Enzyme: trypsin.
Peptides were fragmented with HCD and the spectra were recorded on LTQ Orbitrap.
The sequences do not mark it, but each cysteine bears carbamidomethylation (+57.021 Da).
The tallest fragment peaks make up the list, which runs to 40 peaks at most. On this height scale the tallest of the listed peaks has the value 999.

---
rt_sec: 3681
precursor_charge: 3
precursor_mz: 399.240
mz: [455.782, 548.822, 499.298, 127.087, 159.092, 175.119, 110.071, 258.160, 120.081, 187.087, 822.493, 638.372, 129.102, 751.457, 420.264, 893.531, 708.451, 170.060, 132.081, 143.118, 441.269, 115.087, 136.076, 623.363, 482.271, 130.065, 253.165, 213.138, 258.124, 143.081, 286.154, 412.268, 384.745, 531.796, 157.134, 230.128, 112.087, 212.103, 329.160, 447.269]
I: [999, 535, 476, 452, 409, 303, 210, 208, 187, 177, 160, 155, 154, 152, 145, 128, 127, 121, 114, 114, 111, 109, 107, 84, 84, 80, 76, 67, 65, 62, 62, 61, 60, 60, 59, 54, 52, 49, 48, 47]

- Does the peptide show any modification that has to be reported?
  Modifications to report: none.

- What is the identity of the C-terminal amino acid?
  R, arginine.

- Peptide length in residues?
  Residue count: 10.

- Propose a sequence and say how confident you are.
  VWAALRPNLR, probability 99%

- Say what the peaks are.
  y1 +R = 175.12; y4 +PNL = 499.30; y6++ +LR = 384.75; y7++ +A = 420.26; y8++ +A = 455.78; y9++ +W = 548.82; b2 +VW = 286.15; y4-NH3 = 482.27; y5-NH3 = 638.37; y6-NH3 = 751.46; y7-NH3 = 822.49; y8-NH3 = 893.53; y8-NH3++ = 447.27; a2 = 258.16; int. AA-CO = 115.09; int. AA = 143.08; int. PN = 212.10; int. WA-CO = 230.13; int. WA = 258.12; int. WAA = 329.16; int. AALR = 412.27; immonium R-NH3 = 112.09; immonium W = 159.09

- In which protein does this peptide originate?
  Nucleolar protein 9 (Nop9, Q8BMC4), residues 125 to 134.

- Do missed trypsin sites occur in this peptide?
  There are none.

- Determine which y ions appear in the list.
  y1, y4, y6, y7, y8 and y9.